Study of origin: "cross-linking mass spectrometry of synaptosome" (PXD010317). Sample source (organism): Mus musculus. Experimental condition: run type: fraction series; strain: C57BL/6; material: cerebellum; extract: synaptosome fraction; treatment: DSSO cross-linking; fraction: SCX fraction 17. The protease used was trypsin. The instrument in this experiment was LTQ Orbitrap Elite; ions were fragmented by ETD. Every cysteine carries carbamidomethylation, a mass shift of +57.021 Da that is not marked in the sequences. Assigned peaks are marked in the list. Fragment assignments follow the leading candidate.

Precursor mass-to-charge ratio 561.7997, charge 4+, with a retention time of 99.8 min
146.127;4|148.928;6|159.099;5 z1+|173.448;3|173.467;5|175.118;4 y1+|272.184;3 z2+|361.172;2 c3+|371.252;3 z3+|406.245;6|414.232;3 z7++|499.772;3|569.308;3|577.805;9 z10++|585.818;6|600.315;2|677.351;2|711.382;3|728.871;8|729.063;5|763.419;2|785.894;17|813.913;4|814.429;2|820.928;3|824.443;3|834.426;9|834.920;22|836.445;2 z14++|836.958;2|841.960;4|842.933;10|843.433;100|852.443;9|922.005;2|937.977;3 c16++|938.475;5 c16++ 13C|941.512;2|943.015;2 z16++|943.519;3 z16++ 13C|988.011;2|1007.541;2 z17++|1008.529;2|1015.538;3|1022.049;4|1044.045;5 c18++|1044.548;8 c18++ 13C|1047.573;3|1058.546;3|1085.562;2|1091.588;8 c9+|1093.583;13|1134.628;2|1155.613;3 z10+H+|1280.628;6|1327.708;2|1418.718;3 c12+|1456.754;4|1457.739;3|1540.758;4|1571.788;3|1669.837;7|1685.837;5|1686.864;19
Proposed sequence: DVENVFTIRTPEDANRVLR (90%)
Calculated mass: 2243.1658 Da; Explained intensity: 18%; Cleavages seen: 8 of 18; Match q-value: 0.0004; Measured neutral mass: 2243.170 Da